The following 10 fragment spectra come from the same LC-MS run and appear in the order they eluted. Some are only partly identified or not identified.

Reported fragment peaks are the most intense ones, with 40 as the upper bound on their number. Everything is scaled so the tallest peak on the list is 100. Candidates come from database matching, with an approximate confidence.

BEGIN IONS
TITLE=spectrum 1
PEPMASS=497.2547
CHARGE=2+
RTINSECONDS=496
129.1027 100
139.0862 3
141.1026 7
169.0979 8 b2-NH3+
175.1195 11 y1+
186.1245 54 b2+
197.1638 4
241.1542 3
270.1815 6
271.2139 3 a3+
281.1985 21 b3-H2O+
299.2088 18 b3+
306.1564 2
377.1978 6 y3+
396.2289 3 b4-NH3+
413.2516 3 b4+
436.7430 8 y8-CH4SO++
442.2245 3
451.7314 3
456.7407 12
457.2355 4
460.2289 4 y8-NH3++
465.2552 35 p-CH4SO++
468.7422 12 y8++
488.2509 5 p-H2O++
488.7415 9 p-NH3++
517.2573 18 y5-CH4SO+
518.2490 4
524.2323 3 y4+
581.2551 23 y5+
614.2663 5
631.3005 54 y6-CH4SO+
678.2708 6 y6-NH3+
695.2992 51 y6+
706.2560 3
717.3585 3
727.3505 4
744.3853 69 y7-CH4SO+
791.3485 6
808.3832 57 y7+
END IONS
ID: GKLNGM(ox)AMR (confidence 0.98)
Precursor error: +5.3 ppm

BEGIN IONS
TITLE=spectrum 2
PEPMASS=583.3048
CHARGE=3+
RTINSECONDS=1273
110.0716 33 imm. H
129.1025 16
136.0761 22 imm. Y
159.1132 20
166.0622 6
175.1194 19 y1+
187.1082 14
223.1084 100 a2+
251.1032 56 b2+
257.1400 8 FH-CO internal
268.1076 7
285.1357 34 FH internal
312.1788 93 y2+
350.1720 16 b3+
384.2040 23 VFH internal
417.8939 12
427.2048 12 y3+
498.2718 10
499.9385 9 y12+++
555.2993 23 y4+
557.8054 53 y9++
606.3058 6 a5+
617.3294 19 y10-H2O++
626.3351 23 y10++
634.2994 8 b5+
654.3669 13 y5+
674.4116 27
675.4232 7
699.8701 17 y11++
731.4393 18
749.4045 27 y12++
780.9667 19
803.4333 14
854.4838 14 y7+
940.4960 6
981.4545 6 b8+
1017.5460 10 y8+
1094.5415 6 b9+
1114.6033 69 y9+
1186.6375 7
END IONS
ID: SYVFHPYSLVKDHR (confidence 0.99)
Precursor error: +4.8 ppm

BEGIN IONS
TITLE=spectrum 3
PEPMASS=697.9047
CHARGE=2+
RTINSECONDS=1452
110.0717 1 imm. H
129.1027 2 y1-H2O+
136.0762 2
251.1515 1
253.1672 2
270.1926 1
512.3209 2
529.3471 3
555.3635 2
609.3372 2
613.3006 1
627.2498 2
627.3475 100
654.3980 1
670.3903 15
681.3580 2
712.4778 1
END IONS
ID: TTVALHIIAEAQK (confidence 0.60)

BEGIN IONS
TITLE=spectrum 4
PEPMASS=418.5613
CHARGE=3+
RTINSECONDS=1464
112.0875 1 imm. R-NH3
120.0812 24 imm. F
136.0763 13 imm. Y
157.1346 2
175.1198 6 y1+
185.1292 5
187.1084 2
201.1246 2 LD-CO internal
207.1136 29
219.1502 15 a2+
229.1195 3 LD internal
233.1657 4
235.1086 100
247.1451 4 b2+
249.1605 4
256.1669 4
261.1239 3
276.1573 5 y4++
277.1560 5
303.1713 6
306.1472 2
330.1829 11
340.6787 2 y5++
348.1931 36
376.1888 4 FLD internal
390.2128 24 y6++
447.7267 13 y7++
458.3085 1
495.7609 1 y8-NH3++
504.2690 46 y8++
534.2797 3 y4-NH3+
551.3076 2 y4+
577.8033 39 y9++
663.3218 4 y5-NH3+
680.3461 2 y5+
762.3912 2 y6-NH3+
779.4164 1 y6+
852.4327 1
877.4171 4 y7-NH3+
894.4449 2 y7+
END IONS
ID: VFLDVEGYRR (confidence 0.99)
Precursor error: +4.5 ppm

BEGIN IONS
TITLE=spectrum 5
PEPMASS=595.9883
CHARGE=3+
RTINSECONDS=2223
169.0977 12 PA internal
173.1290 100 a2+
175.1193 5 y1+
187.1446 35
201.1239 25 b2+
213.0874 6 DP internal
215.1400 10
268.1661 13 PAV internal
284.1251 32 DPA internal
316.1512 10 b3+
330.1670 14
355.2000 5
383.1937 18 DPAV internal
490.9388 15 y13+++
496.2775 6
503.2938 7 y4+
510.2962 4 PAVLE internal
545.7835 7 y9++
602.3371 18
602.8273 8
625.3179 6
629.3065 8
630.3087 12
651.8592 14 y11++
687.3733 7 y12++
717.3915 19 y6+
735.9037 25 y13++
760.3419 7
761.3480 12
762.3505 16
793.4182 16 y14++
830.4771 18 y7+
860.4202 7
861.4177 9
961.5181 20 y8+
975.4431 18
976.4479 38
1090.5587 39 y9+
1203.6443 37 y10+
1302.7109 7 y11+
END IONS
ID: SIDPAVLEMIDVAKER (confidence 0.99)
Precursor error: +4.9 ppm

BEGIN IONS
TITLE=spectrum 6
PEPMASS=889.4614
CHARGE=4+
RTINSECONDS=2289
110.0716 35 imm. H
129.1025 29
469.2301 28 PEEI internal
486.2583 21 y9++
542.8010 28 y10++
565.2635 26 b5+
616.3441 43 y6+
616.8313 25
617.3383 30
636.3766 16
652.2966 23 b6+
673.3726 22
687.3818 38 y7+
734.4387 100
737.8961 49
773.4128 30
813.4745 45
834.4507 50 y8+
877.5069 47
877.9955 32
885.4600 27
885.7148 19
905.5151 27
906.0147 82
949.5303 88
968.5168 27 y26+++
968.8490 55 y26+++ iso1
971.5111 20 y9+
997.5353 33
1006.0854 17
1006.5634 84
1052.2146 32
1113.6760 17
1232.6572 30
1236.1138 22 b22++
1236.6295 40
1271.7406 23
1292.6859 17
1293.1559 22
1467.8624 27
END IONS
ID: TGDKYSPFPEEINRHLTAVVTDLHFAPTATAR (confidence 0.60)
Likely co-fragmented peptide: LIAEVHEITPELEALSGGAGTPVGTGGIVTKLQAAR [z=4] - b8+ 905.52, b9+ 1006.56, y11+ 1113.68, b11+ 1232.66, y13+ 1271.74, y15+ 1467.86

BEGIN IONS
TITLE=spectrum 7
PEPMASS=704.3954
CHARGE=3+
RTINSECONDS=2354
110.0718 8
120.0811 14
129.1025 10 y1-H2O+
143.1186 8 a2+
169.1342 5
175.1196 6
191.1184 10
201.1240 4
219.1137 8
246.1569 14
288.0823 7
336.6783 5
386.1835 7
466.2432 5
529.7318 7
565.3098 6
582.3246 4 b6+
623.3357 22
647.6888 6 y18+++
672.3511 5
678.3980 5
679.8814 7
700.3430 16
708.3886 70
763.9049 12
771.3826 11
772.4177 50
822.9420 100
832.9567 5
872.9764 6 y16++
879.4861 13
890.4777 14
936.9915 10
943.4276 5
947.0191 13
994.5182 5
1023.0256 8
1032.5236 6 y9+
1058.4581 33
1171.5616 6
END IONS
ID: GLPVNTGILTLDEAEAELKK (confidence 0.60)
Likely co-fragmented peptide: TFHTGGVAGDDITQGLPRVEELFEAR [z=4] - y1+ 175.12, y2+ 246.16, b3+ 386.18, b7+ 700.34, b8+ 771.38, b10+ 943.43, b11+ 1058.46

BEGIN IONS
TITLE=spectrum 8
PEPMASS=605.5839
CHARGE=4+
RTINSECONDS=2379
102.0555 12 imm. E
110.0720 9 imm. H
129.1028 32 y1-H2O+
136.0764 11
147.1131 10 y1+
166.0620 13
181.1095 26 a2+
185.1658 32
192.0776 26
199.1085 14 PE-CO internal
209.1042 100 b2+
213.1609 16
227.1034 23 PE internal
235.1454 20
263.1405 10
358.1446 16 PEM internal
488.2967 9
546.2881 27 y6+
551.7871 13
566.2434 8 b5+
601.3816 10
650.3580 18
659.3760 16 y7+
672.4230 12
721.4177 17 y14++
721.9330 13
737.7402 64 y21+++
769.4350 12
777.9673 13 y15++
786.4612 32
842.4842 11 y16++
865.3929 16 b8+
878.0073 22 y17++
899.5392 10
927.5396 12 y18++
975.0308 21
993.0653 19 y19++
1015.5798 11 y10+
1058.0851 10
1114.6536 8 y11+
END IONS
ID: AHPEMVAELAQKVVEKIGAEAAK (confidence 0.99)
Precursor error: +5.1 ppm

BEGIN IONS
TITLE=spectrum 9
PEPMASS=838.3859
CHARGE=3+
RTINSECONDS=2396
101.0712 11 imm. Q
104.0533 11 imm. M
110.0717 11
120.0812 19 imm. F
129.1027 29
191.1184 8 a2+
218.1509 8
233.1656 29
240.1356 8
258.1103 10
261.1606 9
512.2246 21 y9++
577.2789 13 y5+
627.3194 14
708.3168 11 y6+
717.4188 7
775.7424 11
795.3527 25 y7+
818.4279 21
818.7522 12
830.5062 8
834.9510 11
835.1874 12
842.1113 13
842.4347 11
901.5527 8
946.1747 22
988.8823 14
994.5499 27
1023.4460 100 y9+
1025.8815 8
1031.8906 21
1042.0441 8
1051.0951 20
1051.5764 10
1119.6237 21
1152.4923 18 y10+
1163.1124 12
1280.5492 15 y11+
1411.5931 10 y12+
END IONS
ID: AFTATAGPGNTLMQEPMSMAEAMR (confidence 0.90)
Precursor error: +5.6 ppm

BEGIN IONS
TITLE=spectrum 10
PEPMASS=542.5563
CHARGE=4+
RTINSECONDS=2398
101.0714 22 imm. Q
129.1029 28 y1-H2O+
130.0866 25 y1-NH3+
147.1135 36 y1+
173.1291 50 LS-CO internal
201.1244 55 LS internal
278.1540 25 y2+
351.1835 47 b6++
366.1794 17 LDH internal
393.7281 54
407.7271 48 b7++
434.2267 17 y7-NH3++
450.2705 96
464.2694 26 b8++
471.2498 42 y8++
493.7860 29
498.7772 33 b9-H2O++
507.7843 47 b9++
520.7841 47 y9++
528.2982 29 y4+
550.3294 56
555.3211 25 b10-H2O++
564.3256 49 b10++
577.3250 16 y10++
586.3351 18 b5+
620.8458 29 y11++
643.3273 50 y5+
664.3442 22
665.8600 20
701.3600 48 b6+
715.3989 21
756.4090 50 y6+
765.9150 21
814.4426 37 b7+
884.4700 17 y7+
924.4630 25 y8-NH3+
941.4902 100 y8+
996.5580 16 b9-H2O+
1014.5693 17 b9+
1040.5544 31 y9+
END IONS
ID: ARTKEDLLSLVGQLDHIMK (confidence 0.99)
Precursor error: +6.0 ppm

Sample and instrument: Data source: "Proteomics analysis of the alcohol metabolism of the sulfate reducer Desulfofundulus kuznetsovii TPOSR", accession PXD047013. Sample: Desulfofundulus sp. TPOSR. Experimental condition: strain: TPOSR (DSM 110707); genome: GCF_011393055.1; material: cells; treatment: lactate (20 mM) as electron donor; time: mid-exponential phase. Digestion was done with trypsin. How were the spectra acquired? On Orbitrap Exploris 480, using HCD.